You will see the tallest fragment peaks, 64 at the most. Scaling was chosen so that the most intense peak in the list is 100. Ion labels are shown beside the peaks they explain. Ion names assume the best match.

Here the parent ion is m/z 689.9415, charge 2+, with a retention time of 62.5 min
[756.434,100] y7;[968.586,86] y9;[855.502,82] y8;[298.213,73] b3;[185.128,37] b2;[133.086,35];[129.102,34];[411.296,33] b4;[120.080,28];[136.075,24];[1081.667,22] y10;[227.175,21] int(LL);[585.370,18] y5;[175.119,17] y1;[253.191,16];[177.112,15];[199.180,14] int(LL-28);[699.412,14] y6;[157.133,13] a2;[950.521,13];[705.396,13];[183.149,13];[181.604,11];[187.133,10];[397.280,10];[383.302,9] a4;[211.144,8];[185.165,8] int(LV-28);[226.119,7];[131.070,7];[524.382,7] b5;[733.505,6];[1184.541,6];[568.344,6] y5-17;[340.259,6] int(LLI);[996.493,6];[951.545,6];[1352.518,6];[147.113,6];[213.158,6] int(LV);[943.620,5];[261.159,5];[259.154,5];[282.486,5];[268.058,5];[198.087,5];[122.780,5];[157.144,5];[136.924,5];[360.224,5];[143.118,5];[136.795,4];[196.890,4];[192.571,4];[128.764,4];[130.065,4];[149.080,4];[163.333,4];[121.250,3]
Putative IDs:
1) ALLILVGNPVTLR [near certain]
Modifications: none
Molecular formula: C64H115N17O16
Precursor mass error: -1.7 ppm
Explained intensity: 61%
Source protein: LD34829p (Mov10, Q8MRI1)
Position in protein: 718-730
Species: Drosophila melanogaster
Residues whose order the peaks leave open: A1-L2, P9-L12

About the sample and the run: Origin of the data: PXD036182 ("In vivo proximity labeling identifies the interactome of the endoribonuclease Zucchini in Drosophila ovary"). organism=Drosophila melanogaster. Experimental condition: material: ovary; extract: streptavidin-enriched biotinylated peptides. Digestion protease: trypsin. Mass spectrometer Orbitrap Eclipse, fragmentation HCD.